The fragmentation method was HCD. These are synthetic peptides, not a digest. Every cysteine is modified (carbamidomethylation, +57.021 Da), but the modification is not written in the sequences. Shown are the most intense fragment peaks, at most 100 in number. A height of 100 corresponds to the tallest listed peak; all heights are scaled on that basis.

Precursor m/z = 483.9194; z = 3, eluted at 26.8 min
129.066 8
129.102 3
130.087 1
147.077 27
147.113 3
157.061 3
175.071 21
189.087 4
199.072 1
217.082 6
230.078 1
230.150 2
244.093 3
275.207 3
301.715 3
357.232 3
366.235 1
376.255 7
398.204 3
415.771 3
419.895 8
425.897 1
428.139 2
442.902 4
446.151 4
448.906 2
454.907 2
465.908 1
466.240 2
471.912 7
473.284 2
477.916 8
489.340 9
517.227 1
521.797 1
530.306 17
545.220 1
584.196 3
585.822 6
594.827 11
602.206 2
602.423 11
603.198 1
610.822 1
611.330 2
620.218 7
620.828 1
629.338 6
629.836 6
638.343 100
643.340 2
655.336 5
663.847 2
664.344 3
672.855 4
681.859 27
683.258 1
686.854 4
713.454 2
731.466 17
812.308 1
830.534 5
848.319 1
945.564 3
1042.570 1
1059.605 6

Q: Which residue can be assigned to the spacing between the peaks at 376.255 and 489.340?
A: The separation is 113.085, consistent with leucine or isoleucine (L/I) at residue mass 113.084.

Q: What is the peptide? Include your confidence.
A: {"SSSENDVELLTKK": "99%"}

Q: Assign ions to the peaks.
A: 147.113 -> y_1, 275.207 -> y_2, 376.255 -> y_3, 489.340 -> y_4, 602.423 -> y_5, 301.715 -> y_5²⁺, 731.466 -> y_6, 366.235 -> y_6²⁺, 830.534 -> y_7, 415.771 -> y_7²⁺, 945.564 -> y_8, 473.284 -> y_8²⁺, 1059.605 -> y_9, 530.306 -> y_9²⁺, 594.827 -> y_10²⁺, 638.343 -> y_11²⁺, 425.897 -> y_11³⁺, 681.859 -> y_12²⁺, 454.907 -> y_12³⁺, 175.071 -> b_2, 620.218 -> b_6, 129.102 -> y_1-H2O, 130.087 -> y_1-NH3, 713.454 -> y_6-H2O, 357.232 -> y_6-H2O²⁺, 1042.570 -> y_9-NH3, 521.797 -> y_9-NH3²⁺, 585.822 -> y_10-H2O²⁺, 629.338 -> y_11-H2O²⁺, 629.836 -> y_11-NH3²⁺, 672.855 -> y_12-H2O²⁺, 157.061 -> b_2-H2O, 244.093 -> b_3-H2O, 602.206 -> b_6-H2O, 147.077 -> a_2, 477.916 -> precursor-H2O³⁺, 189.087 -> int(SE-CO), 199.072 -> int(SE-H2O), 217.082 -> int(SE), 230.078 -> int(ND), 230.150 -> int(TK), 446.151 -> int(SEND)